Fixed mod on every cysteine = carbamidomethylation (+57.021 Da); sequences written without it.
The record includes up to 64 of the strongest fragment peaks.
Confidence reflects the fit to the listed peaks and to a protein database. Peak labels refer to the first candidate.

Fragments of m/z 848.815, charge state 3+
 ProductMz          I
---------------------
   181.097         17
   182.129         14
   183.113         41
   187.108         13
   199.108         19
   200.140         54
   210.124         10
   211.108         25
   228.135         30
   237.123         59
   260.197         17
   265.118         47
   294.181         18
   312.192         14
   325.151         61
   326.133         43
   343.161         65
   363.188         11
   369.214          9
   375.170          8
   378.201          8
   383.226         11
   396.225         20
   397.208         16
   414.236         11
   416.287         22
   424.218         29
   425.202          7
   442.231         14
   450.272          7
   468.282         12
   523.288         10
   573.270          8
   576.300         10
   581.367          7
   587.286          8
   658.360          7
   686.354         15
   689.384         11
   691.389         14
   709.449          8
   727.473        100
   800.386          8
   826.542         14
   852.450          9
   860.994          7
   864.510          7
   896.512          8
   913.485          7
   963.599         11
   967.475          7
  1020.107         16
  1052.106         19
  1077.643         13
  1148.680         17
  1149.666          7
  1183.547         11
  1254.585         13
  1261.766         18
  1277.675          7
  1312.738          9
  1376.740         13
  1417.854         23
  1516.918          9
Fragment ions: 727.473 -> y7; 343.161 -> b3; 325.151 -> b3-H2O; 200.140 -> a2; 326.133 -> b3-NH3; 228.135 -> b2; 424.218 -> b4-H2O; 211.108 -> b2-NH3; 1417.854 -> y14; 416.287 -> y4; 1052.106 -> y21^2; 199.108 -> int. PT; 294.181 -> int. PTL-H2O; 1261.766 -> y12; 1148.680 -> y11; 260.197 -> y2; 181.097 -> int. PT-H2O; 1020.107 -> y21-CH4SO^2; 312.192 -> int. PTL; 826.542 -> y8; 442.231 -> b4; 1077.643 -> y10; 468.282 -> int. PTIGV; 383.226 -> int. PTLA; 414.236 -> a4; 963.599 -> y9; 210.124 -> b2-H2O; 369.214 -> int. PTIG; 1516.918 -> y15; 587.286 -> int. PTLAGM(ox); 375.170 -> int. AGM(ox)V; 896.512 -> y18^2; 860.994 -> y17^2; 425.202 -> b4-NH3; 864.510 -> y18-CH4SO^2; 581.367 -> int. PTIGVL
Best hit: QVDVPTLAGM(ox)VGVLANHVPTIGVLK, probability 0.99
PTMs: oxidation on M10; Molecular formula: C114H194N30O33S; Monoisotopic mass: 2543.4145 Da; Intensity explained: 65%; Bond coverage: 15 of 24; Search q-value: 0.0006; Species: Caenorhabditis elegans; Residues whose order the peaks leave open: Q1-V2, P5-L7, G9-M10, G12-V13, P19-I21, G22-V23, L24-K25

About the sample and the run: The study's record names Caenorhabditis elegans and Homo sapiens. Proteins were proteolysed with trypsin. Instrument = Q Exactive HF; fragmentation = HCD.